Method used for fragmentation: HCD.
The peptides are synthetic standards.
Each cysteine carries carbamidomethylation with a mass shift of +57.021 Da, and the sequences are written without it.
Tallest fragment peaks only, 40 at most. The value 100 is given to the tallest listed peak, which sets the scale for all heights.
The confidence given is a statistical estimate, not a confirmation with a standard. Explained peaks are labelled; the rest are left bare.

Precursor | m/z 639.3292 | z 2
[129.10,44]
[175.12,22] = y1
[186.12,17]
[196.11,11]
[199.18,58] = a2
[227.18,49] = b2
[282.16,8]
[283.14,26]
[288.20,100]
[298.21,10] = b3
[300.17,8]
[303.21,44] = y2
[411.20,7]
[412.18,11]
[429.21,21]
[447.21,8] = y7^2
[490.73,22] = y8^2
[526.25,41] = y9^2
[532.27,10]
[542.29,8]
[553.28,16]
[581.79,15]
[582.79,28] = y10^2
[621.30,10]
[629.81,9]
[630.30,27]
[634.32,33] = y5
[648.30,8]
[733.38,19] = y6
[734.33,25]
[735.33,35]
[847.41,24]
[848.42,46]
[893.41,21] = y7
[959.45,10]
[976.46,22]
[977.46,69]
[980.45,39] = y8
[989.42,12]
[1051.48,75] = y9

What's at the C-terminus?
R, arginine.

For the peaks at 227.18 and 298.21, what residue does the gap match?
It works out to 71.03, which fits alanine (A) (residue mass 71.04).

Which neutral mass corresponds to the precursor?
Neutral mass: 1276.644 Da; formula: (m/z − 1.00728) × 2.

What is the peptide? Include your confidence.
ILASCVSEDKR
Certainty: 0.99
Runners-up: none
Another precursor seems to contribute: NGKELSDEDIR, 2+, precursor 638.31. Ions: y2 288.20, b3 300.17, b4 429.21, y4 532.27, b5 542.29, y6 734.33, y7 847.41, y8 976.46